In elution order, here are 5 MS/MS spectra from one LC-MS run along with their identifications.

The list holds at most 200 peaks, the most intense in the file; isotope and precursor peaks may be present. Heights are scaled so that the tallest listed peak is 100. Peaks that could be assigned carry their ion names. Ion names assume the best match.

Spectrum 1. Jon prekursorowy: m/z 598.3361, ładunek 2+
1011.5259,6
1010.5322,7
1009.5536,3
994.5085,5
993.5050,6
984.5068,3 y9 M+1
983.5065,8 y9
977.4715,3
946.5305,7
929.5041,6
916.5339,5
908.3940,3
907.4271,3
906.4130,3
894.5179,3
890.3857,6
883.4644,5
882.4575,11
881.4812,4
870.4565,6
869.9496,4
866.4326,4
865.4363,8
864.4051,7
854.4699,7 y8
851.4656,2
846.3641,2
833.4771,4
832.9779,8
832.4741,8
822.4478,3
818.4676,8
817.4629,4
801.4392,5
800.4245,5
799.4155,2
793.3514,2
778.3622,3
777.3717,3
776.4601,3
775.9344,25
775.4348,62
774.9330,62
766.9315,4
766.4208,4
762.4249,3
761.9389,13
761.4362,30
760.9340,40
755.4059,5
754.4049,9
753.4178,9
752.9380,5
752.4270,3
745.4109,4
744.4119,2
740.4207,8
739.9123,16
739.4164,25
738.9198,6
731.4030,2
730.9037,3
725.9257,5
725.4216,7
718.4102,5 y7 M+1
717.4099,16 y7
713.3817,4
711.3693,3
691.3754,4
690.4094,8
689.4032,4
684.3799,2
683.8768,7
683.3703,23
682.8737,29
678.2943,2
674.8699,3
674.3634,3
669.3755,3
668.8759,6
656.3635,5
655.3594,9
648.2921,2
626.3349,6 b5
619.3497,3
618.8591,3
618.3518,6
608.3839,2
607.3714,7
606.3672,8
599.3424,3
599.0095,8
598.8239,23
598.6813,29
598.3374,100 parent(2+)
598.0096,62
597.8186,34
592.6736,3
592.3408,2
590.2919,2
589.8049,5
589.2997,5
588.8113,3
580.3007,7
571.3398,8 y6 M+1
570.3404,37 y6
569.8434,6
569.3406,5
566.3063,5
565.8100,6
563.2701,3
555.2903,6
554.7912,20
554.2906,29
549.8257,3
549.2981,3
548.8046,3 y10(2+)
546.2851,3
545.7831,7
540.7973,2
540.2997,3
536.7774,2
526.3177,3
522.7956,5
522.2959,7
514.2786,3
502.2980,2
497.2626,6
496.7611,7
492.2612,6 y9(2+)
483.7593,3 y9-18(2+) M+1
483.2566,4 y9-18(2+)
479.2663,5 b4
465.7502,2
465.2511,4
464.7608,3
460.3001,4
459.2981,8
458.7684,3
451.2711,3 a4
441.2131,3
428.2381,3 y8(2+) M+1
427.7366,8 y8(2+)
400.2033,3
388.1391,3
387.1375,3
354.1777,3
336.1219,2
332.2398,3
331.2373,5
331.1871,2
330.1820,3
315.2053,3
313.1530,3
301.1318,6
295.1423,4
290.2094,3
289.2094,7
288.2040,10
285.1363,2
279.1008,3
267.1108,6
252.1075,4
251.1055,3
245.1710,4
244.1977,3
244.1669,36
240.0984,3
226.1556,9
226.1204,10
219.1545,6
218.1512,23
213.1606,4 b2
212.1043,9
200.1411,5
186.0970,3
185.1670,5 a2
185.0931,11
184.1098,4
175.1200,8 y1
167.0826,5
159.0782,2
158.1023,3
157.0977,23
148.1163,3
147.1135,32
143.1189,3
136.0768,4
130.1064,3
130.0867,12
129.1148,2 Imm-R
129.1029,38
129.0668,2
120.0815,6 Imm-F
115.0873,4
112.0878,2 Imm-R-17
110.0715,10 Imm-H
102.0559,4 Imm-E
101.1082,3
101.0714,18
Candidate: VLEHFPGAAVR
Match confidence: strong, 90%
Explained intensity: 16%
Protein: Methyltransferase type 11 (C3Y92_20375, A0A4P6HTV8)
Order not fixed by the main ion series: P6-V10
Probable co-eluting peptide: SPQQM[+15.9949]FGALAK [z=2] - y1 147.1135, b2 185.0931, y2 218.1512, b3 313.1530, y3 331.2373, b4 441.2131, y5 459.2981, y6 606.3672

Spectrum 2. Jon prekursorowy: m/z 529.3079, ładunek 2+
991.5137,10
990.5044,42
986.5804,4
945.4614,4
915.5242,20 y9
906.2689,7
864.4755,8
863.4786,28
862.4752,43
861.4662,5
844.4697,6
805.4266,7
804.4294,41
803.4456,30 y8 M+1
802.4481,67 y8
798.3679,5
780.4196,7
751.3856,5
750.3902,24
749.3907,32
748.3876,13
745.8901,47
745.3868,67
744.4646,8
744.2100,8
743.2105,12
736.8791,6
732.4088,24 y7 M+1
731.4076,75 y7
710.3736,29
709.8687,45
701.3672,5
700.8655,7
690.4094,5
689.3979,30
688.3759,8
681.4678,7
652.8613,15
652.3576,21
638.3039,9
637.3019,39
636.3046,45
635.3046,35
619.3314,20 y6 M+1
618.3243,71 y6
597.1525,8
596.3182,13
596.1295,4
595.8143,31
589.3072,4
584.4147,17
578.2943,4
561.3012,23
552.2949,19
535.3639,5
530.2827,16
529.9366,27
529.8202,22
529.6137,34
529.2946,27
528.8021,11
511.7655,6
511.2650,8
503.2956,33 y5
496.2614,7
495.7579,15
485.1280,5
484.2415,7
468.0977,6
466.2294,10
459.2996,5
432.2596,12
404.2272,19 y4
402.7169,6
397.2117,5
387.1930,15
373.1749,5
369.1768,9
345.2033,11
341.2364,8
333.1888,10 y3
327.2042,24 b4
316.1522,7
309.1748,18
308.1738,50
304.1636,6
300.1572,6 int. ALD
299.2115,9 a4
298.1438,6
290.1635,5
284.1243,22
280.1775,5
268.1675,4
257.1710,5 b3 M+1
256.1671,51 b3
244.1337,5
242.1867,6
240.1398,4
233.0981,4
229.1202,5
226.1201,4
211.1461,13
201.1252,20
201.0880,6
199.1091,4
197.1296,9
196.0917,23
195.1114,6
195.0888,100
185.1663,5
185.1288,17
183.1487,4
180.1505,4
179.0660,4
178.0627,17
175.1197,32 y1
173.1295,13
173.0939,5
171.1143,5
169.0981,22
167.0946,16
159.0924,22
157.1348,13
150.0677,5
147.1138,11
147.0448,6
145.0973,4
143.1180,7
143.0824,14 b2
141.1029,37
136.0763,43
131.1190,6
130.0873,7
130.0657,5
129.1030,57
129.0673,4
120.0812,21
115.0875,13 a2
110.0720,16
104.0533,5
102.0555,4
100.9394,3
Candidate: AALALDVAASR
Match confidence: very strong, 99%
Explained intensity: 22%
Protein: GTPase (C3Y92_02515, A0A4P6HY05)
Order not fixed by the main ion series: A9-S10

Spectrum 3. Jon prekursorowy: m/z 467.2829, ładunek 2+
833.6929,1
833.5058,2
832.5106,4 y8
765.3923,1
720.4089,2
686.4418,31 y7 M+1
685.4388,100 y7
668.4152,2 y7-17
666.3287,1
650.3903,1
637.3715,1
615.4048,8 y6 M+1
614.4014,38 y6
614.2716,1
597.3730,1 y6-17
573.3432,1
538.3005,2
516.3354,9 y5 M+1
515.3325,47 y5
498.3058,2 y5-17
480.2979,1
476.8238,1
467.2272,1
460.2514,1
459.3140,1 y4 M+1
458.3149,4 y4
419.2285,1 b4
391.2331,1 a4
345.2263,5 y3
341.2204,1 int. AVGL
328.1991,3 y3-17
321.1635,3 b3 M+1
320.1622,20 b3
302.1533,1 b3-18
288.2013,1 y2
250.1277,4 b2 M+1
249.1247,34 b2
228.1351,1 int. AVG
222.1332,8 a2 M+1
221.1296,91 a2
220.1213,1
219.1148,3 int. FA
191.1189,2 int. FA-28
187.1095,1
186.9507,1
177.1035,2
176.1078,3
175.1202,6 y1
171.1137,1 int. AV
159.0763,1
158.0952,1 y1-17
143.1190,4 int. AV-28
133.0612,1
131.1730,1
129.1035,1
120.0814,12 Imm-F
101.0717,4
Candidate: TFAVGLGLR
Match confidence: very strong, 99%
Explained intensity: 94%
Protein: Phenylalanine--tRNA ligase beta subunit (pheT, A0A4V0YR52)
Order not fixed by the main ion series: none
Probable co-eluting peptide: HVGLSGDVVYTVR [z=3] - y4 538.3005, y5 637.3715, b7 666.3287, b8 765.3923

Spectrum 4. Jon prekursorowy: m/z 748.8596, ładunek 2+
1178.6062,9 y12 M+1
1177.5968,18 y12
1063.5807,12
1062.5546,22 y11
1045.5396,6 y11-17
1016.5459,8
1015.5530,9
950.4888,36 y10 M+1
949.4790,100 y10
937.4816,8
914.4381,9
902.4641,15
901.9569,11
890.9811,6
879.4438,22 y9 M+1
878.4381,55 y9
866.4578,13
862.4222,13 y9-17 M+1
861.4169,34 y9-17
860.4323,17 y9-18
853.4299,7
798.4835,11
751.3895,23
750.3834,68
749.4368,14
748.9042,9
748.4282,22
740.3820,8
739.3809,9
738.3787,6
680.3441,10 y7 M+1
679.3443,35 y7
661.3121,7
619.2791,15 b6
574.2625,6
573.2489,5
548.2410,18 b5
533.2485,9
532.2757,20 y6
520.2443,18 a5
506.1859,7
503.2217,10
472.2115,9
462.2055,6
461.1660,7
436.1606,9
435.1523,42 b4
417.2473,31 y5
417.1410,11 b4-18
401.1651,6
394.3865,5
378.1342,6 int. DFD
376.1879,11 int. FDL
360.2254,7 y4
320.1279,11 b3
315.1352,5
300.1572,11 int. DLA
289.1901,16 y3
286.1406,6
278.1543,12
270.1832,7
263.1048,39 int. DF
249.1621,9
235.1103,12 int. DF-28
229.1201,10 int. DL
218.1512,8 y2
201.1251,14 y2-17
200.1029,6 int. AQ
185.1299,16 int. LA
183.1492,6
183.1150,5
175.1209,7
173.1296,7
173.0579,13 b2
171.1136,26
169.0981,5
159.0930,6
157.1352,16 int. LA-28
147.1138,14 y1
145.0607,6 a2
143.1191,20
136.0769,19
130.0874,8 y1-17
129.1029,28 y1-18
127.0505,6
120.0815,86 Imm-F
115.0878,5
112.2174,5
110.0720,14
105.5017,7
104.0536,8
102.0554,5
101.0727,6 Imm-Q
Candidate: GDFDLAQAFDGAAAK
Match confidence: very strong, 99%
Explained intensity: 62%
Protein: Nucleoside triphosphate pyrophosphohydrolase (C3Y92_17625, A0A4P6HQH2)
Order not fixed by the main ion series: G1-D2, Q7-A8

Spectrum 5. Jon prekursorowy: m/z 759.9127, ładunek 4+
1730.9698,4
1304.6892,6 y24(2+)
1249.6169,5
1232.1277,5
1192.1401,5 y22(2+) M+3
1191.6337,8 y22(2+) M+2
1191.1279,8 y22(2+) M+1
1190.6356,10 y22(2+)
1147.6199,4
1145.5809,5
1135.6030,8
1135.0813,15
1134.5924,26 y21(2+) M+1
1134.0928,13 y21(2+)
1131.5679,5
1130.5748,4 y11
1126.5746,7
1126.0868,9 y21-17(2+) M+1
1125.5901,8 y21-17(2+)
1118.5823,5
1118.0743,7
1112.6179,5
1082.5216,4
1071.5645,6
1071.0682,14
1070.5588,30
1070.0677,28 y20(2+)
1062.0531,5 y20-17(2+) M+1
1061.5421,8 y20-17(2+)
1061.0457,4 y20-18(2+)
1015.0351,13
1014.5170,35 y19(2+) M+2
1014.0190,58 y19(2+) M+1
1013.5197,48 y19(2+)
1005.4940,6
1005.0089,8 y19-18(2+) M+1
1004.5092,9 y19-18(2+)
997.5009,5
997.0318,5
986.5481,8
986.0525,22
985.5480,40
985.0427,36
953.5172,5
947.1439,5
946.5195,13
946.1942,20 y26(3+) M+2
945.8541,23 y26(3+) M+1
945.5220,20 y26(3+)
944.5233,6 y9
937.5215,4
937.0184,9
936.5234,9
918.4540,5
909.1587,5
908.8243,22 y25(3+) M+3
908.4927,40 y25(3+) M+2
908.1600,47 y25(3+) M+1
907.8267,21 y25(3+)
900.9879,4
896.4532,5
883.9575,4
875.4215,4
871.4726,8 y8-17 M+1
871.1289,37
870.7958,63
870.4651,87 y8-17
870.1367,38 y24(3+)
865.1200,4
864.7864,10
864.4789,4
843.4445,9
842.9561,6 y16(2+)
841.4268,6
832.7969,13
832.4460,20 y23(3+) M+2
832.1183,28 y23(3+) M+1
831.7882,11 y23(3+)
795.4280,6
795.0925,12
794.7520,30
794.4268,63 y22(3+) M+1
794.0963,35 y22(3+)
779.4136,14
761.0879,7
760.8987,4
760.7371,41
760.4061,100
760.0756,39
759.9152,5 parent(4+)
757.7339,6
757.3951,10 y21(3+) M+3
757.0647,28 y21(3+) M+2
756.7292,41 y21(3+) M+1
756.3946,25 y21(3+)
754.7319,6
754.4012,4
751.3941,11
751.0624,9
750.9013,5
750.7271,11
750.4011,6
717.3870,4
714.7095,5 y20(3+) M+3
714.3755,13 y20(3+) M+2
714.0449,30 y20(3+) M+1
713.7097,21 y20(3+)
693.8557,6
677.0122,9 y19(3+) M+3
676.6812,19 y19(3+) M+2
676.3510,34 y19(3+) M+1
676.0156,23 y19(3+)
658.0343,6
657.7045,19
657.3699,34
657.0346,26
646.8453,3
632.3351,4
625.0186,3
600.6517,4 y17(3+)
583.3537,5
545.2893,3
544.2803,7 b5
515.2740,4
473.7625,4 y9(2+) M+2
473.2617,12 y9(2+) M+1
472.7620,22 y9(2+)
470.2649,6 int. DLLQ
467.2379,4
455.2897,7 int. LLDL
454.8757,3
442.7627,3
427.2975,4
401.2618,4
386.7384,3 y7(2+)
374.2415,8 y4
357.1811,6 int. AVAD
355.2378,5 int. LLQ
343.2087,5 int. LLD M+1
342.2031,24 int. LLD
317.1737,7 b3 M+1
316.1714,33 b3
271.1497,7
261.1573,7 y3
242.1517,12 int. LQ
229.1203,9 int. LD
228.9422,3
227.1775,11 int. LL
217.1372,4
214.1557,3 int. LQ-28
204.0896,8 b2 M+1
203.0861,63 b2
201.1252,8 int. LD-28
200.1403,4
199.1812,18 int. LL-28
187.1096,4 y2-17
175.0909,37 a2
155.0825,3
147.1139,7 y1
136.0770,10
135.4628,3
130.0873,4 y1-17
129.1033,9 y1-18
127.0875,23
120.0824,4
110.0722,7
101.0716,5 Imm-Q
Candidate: AMLLDLLQLPEDRVEAVADGDRLELGGK
Match confidence: very strong, 99%
Explained intensity: 59%
Protein: MBL fold hydrolase (C3Y92_17855, A0A4P6HS45)
Order not fixed by the main ion series: A1-M2, P10-E11, R13-V17, A18-D19, G20-D21, R22-E24

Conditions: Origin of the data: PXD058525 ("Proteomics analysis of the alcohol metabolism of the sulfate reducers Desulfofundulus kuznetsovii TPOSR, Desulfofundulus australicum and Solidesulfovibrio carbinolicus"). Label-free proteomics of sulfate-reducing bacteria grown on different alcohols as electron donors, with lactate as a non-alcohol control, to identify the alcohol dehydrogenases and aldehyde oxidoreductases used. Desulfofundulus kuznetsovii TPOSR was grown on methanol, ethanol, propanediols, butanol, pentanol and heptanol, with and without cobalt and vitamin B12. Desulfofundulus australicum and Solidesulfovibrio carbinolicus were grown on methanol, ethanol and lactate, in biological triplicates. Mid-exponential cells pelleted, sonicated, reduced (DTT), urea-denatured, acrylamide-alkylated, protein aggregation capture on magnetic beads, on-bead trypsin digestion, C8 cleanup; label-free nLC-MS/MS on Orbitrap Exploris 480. The digesting enzyme was trypsin. MS/MS on Orbitrap Exploris 480, fragmentation by HCD.